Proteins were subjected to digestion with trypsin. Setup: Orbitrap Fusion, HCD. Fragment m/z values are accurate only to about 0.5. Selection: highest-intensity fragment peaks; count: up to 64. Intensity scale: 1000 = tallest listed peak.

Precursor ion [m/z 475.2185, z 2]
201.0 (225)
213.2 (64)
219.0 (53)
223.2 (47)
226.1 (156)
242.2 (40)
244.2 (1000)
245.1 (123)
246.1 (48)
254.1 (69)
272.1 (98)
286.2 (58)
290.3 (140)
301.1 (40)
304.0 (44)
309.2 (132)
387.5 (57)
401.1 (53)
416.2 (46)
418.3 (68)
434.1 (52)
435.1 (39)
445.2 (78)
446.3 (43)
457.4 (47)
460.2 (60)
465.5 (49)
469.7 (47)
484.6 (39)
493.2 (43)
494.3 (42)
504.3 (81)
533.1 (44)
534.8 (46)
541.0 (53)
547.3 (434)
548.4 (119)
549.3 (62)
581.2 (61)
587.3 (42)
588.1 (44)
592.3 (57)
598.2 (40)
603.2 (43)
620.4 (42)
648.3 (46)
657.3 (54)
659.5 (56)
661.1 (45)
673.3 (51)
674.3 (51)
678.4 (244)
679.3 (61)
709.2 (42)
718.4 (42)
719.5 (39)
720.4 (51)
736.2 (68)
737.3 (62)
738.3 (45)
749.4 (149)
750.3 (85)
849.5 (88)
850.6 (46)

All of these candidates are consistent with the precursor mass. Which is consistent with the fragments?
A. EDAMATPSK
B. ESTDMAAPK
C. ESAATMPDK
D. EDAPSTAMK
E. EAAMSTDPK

Answer: E
Matched b and y fragment ions: 1 for A, 1 for B, 2 for C, 2 for D and 7 for E.

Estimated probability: 0.99
Matched peaks:
* 460.2 = y4
* 547.3 = y5
* 678.4 = y6
* 749.4 = y7
* 201.0 = b2
* 272.1 = b3
* 226.1 = y2-18
* 254.1 = b3-18
* 244.2 = y2 or a3
* 548.4 = y5+i
* 679.3 = y6+i
* 750.3 = y7+i